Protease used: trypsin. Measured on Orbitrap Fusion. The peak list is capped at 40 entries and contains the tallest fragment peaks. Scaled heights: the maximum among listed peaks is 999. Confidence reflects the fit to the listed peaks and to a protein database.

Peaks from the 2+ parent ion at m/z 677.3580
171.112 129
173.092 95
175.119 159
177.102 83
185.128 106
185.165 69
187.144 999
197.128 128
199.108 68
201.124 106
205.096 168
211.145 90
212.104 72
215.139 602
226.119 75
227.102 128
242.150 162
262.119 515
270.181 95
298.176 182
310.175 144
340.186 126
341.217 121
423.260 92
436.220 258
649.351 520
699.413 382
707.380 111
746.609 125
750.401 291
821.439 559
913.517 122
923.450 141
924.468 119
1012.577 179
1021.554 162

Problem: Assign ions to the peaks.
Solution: {"y2": 310.18, "y3": 423.26, "y5": 649.35, "y6": 750.40, "y7": 821.44, "y9": 1021.55, "b2": 205.10, "b3": 262.12, "a2": 177.10, "int(PEL)": 340.19}

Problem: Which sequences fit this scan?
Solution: FGGASLATPELYK
How sure: confident, 99%

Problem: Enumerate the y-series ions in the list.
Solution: y2, y3, y5, y6, y7 and y9.

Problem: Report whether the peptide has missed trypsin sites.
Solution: None present.